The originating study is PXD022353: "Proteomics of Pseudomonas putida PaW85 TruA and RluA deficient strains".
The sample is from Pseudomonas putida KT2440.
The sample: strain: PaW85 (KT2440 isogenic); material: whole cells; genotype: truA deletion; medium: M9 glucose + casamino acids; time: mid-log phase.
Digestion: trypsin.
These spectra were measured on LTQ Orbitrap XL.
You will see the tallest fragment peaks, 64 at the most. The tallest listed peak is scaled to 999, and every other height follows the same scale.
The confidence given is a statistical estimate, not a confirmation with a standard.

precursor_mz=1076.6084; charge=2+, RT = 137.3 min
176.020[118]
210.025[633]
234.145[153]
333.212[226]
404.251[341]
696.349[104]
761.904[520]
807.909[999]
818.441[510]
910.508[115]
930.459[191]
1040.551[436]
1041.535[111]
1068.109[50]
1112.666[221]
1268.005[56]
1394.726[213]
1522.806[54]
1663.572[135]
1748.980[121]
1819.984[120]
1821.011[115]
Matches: {"IASAAQAVGRDPASVQLLAVSK": "90%"}
Mods: none; Molecular formula: C93H162N28O30; Theoretical neutral mass: 2151.2012 Da; Error: +0.5 ppm; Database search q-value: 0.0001; Source protein: Pyridoxal phosphate homeostasis protein (PP_5094, Q88CT6); Residues: 15-36; Precursor neutral mass: 2151.202 Da
Explained peaks: 761.904 [b16^2]; 818.441 [b17^2]; 1040.551 [b11]; 404.251 [y4]; 333.212 [y3]; 1112.666 [y11]; 1394.726 [b15]; 234.145 [y2]; 1748.980 [b18]; 1819.984 [b19]; 910.508 [b19^2]; 1522.806 [b16]; 1068.109 [p-NH3^2]